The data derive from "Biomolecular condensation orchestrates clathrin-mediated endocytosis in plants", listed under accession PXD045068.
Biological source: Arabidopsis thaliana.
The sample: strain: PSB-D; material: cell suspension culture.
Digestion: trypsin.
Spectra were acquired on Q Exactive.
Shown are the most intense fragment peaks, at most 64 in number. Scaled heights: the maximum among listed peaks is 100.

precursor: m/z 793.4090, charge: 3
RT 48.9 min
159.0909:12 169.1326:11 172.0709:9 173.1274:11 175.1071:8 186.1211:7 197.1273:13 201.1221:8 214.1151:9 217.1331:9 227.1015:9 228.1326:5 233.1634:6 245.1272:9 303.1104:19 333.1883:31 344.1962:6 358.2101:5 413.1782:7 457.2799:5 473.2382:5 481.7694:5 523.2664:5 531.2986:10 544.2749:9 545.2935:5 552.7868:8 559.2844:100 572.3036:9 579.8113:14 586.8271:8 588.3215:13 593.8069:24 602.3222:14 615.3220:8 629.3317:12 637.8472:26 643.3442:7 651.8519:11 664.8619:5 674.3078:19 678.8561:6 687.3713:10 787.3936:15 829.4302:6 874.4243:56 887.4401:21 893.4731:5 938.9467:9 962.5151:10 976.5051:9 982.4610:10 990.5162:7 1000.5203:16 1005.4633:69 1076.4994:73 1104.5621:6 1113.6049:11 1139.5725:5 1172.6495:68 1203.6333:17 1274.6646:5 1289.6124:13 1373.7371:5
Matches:
  VPFLDKEFLNVAMSIDPEWK - 0.50
  VPFLDKEFINVAMSIDPEWK - 0.50
The I/L forms fit the peaks equally well.
Measured neutral mass: 2377.205 Da
Ions assigned, taking the likeliest candidate: 159.0909 (Imm-W) | 169.1326 (a2) | 173.1274 (int(SI-28)) | 186.1211 (int(NV-28)) | 197.1273 (b2) | 201.1221 (int(SI)) | 214.1151 (int(NV)) | 217.1331 (int(PF-28)) | 227.1015 (int(PE)) | 228.1326 (int(LN)) | 245.1272 (int(PF)) | 333.1883 (y2) | 344.1962 (b3) | 358.2101 (int(PFL)) | 413.1782 (int(PEW)) | 457.2799 (b4) | 473.2382 (int(PFLD)) | 545.2935 (b9^2+) | 559.2844 (y4) | 572.3036 (b5) | 593.8069 (b10-17^2+) | 602.3222 (b10^2+) | 643.3442 (b11-17^2+) | 651.8519 (b11^2+) | 674.3078 (y5) | 678.8561 (b12-17^2+) | 687.3713 (b12^2+) | 787.3936 (y6) | 829.4302 (b7) | 874.4243 (y7) | 976.5051 (b8) | 1005.4633 (y8) | 1076.4994 (y9) | 1203.6333 (b10) | 1289.6124 (y11) | 1373.7371 (b12)